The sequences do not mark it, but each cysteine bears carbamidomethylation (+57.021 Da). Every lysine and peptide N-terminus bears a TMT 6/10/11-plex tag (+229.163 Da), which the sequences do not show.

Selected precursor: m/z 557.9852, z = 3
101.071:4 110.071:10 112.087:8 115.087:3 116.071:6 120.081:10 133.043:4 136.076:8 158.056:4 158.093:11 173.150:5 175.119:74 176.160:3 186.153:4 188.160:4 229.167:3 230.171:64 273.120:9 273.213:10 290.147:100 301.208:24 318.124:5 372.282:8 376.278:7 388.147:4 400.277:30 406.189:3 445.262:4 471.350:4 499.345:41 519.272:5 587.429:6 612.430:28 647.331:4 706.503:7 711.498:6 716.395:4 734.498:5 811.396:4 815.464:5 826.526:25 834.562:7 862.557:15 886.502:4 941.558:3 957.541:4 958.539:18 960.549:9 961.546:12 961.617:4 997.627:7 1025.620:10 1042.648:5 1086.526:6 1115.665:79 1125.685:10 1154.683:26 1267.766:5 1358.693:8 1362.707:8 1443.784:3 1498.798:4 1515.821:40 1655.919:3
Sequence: KFQYQLACR
How sure: firm
Modifications: only the fixed ones | Formula: C70[13C]8H124N18[15N]2O18S | Precursor error: +0.3 ppm | Matched intensity: 30% | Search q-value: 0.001 | Species: Homo sapiens | Observed mass: 1670.934 Da | Order taken from the database: A7-C8
Ion assignments:
101.071 4 imm Q
110.071 10 ?
112.087 8 imm R-17
115.087 3 ?
116.071 6 ?
120.081 10 imm F
133.043 4 imm C(cam)
136.076 8 imm Y
158.056 4 ?
158.093 11 y(1)-17
173.150 5 ?
175.119 74 y(1)
176.160 3 ?
186.153 4 ?
188.160 4 ?
229.167 3 ?
230.171 64 whole tag
273.120 9 ?
273.213 10 ?
290.147 100 ?
301.208 24 ?
318.124 5 y(2)-17
372.282 8 ?
376.278 7 ?
388.147 4 ?
400.277 30 ?
406.189 3 y(3)
445.262 4 ?
471.350 4 ?
499.345 41 ?
519.272 5 y(4)
587.429 6 b(1)
612.430 28 ?
647.331 4 y(5)
706.503 7 a(2)
711.498 6 ?
716.395 4 ?
734.498 5 b(2)
811.396 4 ?
815.464 5 ?
826.526 25 ?
834.562 7 a(3)
862.557 15 b(3)
886.502 4 ?
941.558 3 ?
957.541 4 ?
958.539 18 ?
960.549 9 ?
961.546 12 ?
961.617 4 ?
997.627 7 a(4)
1025.620 10 b(4)
1042.648 5 ?
1086.526 6 ?
1115.665 79 ?
1125.685 10 ?
1154.683 26 ?
1267.766 5 ?
1358.693 8 ?
1362.707 8 ?
1443.784 3 ?
1498.798 4 ?
1515.821 40 ?
1655.919 3 ?

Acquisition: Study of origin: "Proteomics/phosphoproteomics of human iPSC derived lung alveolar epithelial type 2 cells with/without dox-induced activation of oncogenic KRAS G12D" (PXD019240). The sample under study is from Homo sapiens. The sample: strain: iPSC line with NKX2-1 GFP and SFTPC tdTomato reporters; material: iPSC-derived alveolar epithelial type 2 cells; genotype: doxycycline-inducible KRAS G12D in AAVS1; extract: whole proteome; tmt mix: doxycycline vs vehicle. Protease: trypsin. The instrument in this experiment was Q Exactive HF-X. Where isotope peaks gave a fragment's charge, it was converted to its singly charged m/z.